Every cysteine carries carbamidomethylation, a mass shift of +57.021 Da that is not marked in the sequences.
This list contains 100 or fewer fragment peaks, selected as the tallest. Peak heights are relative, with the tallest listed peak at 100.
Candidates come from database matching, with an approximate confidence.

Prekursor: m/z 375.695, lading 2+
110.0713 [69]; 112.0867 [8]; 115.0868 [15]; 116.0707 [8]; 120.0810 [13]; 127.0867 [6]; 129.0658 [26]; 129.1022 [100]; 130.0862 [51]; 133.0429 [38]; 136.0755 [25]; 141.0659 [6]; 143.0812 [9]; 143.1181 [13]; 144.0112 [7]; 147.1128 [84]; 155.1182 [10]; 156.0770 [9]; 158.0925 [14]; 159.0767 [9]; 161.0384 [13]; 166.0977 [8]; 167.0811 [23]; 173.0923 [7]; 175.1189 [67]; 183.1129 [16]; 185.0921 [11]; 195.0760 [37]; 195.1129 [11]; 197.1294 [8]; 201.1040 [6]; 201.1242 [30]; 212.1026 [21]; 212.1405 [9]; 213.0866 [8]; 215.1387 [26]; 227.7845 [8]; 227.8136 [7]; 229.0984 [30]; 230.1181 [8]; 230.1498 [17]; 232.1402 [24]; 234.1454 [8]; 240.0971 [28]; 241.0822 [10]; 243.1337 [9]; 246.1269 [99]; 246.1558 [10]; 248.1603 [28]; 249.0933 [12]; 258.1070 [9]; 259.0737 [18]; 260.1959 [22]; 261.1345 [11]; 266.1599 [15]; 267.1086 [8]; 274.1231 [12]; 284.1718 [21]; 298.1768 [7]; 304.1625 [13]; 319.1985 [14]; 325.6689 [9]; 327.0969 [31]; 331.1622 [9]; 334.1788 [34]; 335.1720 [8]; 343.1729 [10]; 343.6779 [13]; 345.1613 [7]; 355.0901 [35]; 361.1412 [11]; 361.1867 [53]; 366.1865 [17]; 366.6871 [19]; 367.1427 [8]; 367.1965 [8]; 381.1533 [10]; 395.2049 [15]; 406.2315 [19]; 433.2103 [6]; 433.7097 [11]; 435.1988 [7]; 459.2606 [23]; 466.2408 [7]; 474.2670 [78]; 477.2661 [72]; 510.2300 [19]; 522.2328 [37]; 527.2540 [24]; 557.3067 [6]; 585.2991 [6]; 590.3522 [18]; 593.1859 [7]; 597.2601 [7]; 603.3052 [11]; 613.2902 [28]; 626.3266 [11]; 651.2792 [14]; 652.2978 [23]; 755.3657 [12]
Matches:
1. CLASATK [secure]
PTMs: only the fixed ones | Molecular formula: C30H55N9O11S | Matched intensity: 30% | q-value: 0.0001 | From protein: Small subunit processome component 20 homolog (Utp20, Q5XG71) | Protein positions: 1794-1800 | Organism: Mus musculus | Measured neutral mass: 749.375 Da
Ion assignments:
| m/z | ion |
|---|---|
| 129.1022 | y1-18 |
| 246.1269 | a2 |
| 147.1128 | y1 |
| 477.2661 | y5 |
| 130.0862 | y1-17 |
| 133.0429 | a1 |
| 248.1603 | y2 |
| 459.2606 | y5-18 |
| 366.6871 | p-18^2 |
| 406.2315 | y4 |
| 590.3522 | y6 |
| 230.1498 | y2-18 |
| 319.1985 | y3 |
| 274.1231 | b2 |
| 331.1622 | int. ASAT |
| 345.1613 | b3 |

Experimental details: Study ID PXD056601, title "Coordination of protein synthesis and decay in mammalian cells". Sample source (organism): Mus musculus. Digestion protease: trypsin. Mass spectrometer: Orbitrap Exploris 480. Fragmentation method: HCD.